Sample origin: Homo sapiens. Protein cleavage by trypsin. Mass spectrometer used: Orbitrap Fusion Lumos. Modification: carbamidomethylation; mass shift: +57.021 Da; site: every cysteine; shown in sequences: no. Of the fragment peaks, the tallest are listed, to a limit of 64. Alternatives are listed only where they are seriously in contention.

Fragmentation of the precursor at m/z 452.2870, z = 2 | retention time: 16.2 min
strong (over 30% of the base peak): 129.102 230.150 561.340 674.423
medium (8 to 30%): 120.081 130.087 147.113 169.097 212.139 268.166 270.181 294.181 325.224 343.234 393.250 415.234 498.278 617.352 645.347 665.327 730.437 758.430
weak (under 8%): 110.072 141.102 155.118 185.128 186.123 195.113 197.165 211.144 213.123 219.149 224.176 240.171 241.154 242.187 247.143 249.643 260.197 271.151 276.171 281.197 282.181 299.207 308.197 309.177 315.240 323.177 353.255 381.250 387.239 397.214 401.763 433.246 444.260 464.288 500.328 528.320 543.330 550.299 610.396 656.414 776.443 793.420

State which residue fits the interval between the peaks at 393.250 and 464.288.
They sit 71.038 apart, and that matches alanine (A) (residue mass 71.037).

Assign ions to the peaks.
imm. F at 120.08, y1-18 at 129.10, y1-17 at 130.09, internal PA-28 at 141.10, y1 at 147.11, internal PA at 169.10, internal IP at 211.14, b2-18 at 212.14, b2-17 at 213.12, internal VF-28 at 219.15, b2 at 230.15, internal KI at 242.19, internal VF at 247.14, internal PAV at 268.17, y2-18 at 276.17, internal IPA at 282.18, y2 at 294.18, a3 at 315.24, b3-18 at 325.22, b3 at 343.23, internal IPAV at 381.25, y3 at 393.25, y7^2+ at 401.76, internal PAVF at 415.23, y4 at 464.29, y5 at 561.34, b6 at 610.40, y6 at 674.42

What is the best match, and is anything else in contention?
TKIPAVFK [99%]